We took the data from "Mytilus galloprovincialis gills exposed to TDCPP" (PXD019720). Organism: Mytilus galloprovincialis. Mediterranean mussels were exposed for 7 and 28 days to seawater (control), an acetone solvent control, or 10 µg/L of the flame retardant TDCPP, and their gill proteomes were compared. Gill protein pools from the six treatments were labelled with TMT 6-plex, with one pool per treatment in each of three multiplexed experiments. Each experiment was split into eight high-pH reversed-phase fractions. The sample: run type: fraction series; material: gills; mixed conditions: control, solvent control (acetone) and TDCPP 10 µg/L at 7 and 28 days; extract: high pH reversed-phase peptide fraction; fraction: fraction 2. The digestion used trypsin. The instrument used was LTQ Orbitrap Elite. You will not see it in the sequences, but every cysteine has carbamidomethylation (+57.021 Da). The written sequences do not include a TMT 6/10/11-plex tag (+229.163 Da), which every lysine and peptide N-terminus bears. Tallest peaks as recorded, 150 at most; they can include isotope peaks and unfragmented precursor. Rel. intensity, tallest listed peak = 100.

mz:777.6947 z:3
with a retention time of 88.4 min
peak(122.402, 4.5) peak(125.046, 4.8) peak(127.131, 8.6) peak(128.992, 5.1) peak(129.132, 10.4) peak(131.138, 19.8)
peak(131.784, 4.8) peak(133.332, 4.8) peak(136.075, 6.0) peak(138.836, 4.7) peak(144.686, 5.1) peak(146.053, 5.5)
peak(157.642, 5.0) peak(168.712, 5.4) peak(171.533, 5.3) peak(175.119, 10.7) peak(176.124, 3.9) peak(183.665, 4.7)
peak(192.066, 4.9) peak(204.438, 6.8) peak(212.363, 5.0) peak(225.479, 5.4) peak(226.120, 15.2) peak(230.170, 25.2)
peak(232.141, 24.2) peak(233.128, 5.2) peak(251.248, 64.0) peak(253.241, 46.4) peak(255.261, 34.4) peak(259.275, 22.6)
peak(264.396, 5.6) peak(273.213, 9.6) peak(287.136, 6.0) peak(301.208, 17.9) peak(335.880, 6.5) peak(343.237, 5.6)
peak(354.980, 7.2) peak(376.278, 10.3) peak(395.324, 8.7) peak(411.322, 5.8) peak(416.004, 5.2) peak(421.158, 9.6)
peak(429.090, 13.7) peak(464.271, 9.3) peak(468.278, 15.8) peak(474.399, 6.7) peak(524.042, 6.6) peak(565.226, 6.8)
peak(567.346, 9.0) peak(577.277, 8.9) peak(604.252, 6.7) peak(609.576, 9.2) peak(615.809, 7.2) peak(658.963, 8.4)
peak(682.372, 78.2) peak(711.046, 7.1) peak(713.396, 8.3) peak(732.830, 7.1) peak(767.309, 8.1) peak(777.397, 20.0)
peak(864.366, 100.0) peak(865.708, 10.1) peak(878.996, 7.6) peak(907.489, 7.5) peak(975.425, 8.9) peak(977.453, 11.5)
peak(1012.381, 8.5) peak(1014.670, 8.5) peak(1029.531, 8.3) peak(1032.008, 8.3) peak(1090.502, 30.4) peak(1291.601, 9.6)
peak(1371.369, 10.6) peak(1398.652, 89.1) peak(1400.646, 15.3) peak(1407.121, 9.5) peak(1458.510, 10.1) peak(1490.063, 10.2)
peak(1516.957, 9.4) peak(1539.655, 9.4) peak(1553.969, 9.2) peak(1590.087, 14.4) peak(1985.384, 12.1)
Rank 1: THVDPQTGCEIPYCPN(deam)GR, probability 0.95
Molecular formula: C95[13C]4H152N27[15N]O33S2
Monoisotopic mass: 2330.0623 Da
Backbone bonds with an ion: 10 of 17
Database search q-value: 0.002
Source protein: Cytochrome b5 heme-binding domain-containing protein (MGAL_10B077326, A0A8B6BJL7)
Position in protein: 3-20
Species: Mytilus galloprovincialis
Fragment assignments: 864.37 -> y7, 682.37 -> b4, 230.17 -> tag ion, 232.14 -> y2, 131.14 -> reporter, 468.28 -> b2, 977.45 -> y8, 175.12 -> y1, 129.13 -> reporter, 421.16 -> internal-PYC, 567.35 -> b3, 127.13 -> reporter, 767.31 -> y6, 907.49 -> b6, 604.25 -> y5, 287.14 -> internal-QTG, 136.08 -> immonium Y